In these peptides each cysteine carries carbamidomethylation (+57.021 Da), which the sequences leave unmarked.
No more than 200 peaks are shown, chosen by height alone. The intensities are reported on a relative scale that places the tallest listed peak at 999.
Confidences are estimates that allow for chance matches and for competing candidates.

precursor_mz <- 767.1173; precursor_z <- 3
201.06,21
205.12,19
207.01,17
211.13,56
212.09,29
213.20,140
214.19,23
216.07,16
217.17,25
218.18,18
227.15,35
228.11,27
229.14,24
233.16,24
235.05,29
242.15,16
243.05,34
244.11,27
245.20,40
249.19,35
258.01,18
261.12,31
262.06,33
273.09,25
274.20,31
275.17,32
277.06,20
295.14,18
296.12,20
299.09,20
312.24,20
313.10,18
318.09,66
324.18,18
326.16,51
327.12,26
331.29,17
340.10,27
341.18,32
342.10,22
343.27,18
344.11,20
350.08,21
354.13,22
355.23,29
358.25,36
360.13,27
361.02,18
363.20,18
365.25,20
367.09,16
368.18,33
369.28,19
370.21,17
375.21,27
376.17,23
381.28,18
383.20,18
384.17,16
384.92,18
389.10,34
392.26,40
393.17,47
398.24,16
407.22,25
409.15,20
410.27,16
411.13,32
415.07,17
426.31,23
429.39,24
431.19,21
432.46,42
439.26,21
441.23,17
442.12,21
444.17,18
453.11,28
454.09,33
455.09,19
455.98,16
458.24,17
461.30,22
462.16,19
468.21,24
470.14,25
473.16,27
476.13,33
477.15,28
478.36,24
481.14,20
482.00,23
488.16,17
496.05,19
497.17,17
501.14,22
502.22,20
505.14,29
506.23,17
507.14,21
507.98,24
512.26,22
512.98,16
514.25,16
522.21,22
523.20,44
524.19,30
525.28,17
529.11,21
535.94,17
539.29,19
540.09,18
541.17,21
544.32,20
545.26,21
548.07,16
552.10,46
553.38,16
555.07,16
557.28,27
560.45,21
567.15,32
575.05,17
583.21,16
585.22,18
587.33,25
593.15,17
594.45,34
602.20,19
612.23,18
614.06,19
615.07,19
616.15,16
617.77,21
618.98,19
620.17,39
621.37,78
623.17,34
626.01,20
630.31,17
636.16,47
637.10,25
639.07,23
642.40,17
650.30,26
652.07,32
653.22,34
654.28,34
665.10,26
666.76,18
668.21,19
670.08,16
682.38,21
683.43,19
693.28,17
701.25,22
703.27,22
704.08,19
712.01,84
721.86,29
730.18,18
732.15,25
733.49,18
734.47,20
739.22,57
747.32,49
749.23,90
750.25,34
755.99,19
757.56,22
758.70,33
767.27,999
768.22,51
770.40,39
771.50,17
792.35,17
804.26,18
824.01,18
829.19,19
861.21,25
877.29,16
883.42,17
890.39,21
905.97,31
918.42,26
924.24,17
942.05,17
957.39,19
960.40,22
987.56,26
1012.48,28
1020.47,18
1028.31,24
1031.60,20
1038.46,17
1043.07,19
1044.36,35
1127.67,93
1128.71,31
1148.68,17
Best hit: LVIYGFLAPVVN[+0.9840]ELPIEGVKK
Match confidence: about even
Precursor neutral mass: 2298.330 Da
Peak annotations: 275.17 is y2 | 431.19 is y4 | 560.45 is y5 | 770.40 is y7 | 883.42 is y8 | 1012.48 is y9 | 1127.67 is y10 | 614.06 is y11(2+) | 712.01 is y13(2+) | 747.32 is y14(2+) | 213.20 is b2 | 326.16 is b3 | 771.50 is y7 M+1 | 1128.71 is y10 M+1

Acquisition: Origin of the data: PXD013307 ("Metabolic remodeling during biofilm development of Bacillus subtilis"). The sample was prepared from Bacillus subtilis subsp. subtilis NCIB 3610 = ATCC 6051 = DSM 10. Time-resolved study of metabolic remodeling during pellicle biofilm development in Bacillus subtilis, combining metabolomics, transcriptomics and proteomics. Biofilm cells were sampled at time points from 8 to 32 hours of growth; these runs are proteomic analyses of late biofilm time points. Sample conditions: strain: NCIB 3610; material: pellicle biofilm cells; time: 32 h. The proteins had been digested by trypsin. MS/MS fragmentation: HCD. Low-resolution MS/MS; allow 0.5 m/z on fragment masses.